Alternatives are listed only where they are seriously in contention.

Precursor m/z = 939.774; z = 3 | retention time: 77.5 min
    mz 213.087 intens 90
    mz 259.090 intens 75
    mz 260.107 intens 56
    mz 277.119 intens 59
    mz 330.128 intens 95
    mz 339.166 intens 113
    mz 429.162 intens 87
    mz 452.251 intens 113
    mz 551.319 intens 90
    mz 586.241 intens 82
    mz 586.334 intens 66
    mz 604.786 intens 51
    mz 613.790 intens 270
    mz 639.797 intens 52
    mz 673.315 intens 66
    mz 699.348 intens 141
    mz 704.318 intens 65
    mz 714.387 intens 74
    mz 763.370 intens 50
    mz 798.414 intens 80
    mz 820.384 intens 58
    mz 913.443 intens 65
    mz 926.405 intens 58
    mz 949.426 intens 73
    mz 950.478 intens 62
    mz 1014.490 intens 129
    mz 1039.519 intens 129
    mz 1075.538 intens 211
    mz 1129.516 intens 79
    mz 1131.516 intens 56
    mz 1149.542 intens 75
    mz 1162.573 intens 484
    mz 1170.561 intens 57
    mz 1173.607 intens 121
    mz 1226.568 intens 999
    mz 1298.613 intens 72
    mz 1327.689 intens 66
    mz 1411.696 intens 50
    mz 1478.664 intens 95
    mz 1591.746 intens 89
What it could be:
1. GTKQEEFESIEEALPDTDVLYM(ox)TR	99%
Modifications: oxidation on M22
Elemental formula: C121H189N29O46S
Monoisotopic mass: 2816.3062 Da
Neutral mass: 2816.300 Da
Order not fixed by the main ion series: G1-E6, S9-I10, L20-R24
Peak annotations:
int. PD	213.087
int. EE	259.090
int. EF	277.119
int. EEA	330.128
int. PDTD	429.162
y10-H2O++	604.786
y10++	613.790
b11++	639.797
b6	673.315
y5	699.348
b12++	704.318
y6	798.414
b7	820.384
y7	913.443
b8	949.426
y8	1014.490
y9	1129.516
b10	1149.542
y10-CH4SO	1162.573
y10	1226.568
b13	1478.664
b14	1591.746

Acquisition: Source organism: Homo sapiens. Experimental condition: strain: HEK293; material: cell lysate; extract: GFP-Trap affinity pull-down. Peptides were generated by digestion with trypsin. The mass spectrometer used was Q Exactive HF-X, with HCD as the fragmentation method.